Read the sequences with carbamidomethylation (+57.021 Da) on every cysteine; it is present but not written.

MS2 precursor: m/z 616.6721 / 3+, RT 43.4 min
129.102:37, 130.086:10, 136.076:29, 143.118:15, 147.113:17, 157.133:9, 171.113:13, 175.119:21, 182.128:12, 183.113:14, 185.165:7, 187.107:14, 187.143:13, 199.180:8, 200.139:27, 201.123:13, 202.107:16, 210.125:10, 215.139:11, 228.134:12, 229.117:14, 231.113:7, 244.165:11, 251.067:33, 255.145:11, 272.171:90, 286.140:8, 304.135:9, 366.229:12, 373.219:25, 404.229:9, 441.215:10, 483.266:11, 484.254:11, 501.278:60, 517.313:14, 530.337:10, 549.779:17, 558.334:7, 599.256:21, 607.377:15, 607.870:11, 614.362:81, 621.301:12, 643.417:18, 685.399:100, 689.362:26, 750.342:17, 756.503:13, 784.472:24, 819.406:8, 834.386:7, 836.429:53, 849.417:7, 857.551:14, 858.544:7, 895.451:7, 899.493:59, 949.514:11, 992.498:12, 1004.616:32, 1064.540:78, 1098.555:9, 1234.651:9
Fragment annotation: 175.119: y1 +R, 272.171: y2 +P, 373.219: y3 +T, 501.278: y4 +Q, 614.362: y5 +I, 685.399: y6 +A, 784.472: y7 +V, 899.493: y8 +D, 404.229: b3 +KFQ, 517.313: b4 +I, 689.362: b6 +GD, 836.429: b7 +F, 949.514: b8 +I, 1064.540: b9 +D, 1234.651: b11 +VA, 255.145: y2-NH3, 483.266: y4-H2O, 484.254: y4-NH3, 819.406: b7-NH3, 143.118: internal IG-CO, 171.113: internal IG, 201.123: internal ID-CO, 229.117: internal ID, 286.140: internal IGD
Potential peptides:
* KFQIGDFIDVAIQTPR | 99%
Formula: C85H134N22O24 | Monoisotopic mass: 1846.9941 Da | Precursor error: +0.2 ppm | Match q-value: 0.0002 | Precursor neutral mass: 1846.994 Da | Order taken from the database: K1-Q3, G5-D6

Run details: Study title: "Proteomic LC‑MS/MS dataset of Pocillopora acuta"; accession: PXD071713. The biological source of the sample is Pocillopora acuta. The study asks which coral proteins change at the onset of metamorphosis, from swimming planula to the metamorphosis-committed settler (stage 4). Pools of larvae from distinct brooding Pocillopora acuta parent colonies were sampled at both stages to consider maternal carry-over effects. Experimental condition: material: whole larvae (pool of 10); time: stage 4 settler. Proteolytic enzyme: trypsin. MS instrument: Q Exactive HF | fragmentation: HCD.